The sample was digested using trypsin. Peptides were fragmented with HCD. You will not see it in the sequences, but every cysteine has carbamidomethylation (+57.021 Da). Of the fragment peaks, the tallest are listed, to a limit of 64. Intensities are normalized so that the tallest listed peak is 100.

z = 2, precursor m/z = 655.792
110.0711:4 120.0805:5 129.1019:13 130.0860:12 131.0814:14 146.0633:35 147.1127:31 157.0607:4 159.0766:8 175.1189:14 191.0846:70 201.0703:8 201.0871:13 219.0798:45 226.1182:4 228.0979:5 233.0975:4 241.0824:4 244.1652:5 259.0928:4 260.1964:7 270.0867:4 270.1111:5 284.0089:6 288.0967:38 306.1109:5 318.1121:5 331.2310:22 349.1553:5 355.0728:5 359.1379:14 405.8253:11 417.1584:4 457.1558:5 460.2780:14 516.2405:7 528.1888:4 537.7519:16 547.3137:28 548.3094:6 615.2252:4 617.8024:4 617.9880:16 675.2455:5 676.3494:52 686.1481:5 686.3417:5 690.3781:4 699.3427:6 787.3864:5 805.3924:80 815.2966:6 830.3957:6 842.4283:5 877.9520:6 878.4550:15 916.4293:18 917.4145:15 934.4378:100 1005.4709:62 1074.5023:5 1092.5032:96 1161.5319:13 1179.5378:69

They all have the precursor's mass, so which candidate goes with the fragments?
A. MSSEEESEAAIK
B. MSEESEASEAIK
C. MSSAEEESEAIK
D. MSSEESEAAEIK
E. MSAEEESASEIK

Answer: C

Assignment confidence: 99%
Fragment matches:
147.1127: y1+
260.1964: y2+
331.2310: y3+
460.2780: y4+
676.3494: y6+
805.3924: y7+
934.4378: y8+
1005.4709: y9+
1092.5032: y10+
1179.5378: y11+
219.0798: b2+
306.1109: b3+
129.1019: y1-H2O+
130.0860: y1-NH3+
787.3864: y7-H2O+
916.4293: y8-H2O+
917.4145: y8-NH3+
1074.5023: y10-H2O+
537.7519: y10-H2O++
1161.5319: y11-H2O+
201.0703: b2-H2O+
359.1379: b4-H2O+
191.0846: a2+
131.0814: internal-SA-CO
159.0766: internal-SA
201.0871: internal-AE
241.0824: internal-EE-H2O
259.0928: internal-EE
417.1584: internal-SAEE